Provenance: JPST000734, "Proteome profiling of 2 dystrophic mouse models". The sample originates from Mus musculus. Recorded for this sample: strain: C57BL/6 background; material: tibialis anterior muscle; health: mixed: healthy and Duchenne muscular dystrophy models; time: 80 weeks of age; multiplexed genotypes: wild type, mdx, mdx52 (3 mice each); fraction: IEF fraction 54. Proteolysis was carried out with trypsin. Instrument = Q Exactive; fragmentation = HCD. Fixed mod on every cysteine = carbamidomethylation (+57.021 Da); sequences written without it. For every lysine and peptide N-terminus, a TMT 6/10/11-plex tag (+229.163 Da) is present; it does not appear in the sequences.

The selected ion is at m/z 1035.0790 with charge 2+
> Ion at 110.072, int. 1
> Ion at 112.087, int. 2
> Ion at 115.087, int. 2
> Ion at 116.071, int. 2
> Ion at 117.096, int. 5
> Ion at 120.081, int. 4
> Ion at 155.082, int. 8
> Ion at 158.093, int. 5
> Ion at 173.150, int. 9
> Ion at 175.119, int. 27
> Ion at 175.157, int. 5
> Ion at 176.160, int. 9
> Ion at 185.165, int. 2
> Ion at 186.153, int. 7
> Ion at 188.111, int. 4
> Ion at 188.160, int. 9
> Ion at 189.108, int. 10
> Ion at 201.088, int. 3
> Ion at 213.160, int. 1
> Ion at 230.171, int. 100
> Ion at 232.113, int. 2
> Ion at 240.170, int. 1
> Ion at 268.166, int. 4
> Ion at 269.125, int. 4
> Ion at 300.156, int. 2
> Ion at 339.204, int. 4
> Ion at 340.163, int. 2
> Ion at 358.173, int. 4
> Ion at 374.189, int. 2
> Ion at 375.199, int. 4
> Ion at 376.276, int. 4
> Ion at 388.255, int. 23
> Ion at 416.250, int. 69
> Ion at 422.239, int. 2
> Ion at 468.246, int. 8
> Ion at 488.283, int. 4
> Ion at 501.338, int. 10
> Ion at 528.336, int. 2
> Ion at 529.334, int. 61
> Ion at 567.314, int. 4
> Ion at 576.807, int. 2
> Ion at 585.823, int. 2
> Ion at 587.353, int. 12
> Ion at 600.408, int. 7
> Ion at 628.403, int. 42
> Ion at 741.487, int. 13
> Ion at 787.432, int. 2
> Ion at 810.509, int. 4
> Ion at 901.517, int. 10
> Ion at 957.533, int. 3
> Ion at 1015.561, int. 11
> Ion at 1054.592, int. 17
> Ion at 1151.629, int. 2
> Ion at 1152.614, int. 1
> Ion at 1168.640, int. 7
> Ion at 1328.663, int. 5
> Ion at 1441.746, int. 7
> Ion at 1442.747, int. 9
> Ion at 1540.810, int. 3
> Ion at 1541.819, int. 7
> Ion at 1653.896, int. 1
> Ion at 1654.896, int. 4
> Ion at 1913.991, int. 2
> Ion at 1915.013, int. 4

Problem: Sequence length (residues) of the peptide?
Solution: The peptide is 16 residues long.

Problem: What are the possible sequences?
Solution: WLVLCNPGLAEVIAER (confidence 99%)

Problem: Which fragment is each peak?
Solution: {"230.171": "intact tag", "416.250": "b1", "529.334": "b2", "628.403": "b3", "175.119": "y1", "388.255": "a1", "1054.592": "y10", "741.487": "b4", "587.353": "y5", "1015.561": "b6", "501.338": "a2", "901.517": "b5", "1442.747": "y13 isotope", "155.082": "internal PG", "468.246": "internal PGLAE", "1441.746": "y13", "600.408": "a3", "1168.640": "y11", "1328.663": "y12", "158.093": "y1-NH3", "268.166": "internal PGL", "269.125": "internal NPG", "358.173": "y3-NH3", "567.314": "internal PGLAEV", "339.204": "internal PGLA", "488.283": "y4", "375.199": "y3", "957.533": "y9", "201.088": "internal AE", "1540.810": "y14", "787.432": "y7", "185.165": "internal LV-CO", "1151.629": "b8-H2O", "300.156": "internal AEV", "112.087": "immonium R-NH3", "1653.896": "y15", "1152.614": "b8-NH3", "213.160": "internal LV"}

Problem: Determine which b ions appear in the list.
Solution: b1, b2, b3, b4, b5 and b6.

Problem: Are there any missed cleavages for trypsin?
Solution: There are none.

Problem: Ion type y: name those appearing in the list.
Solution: y1, y3, y4, y5, y7, y9, y10, y11, y12, y13, y14 and y15.

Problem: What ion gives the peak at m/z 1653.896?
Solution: Assignment for m/z 1653.896: y15, i.e. the last 15 residues (LVLCNPGLAEVIAER), charge 1+.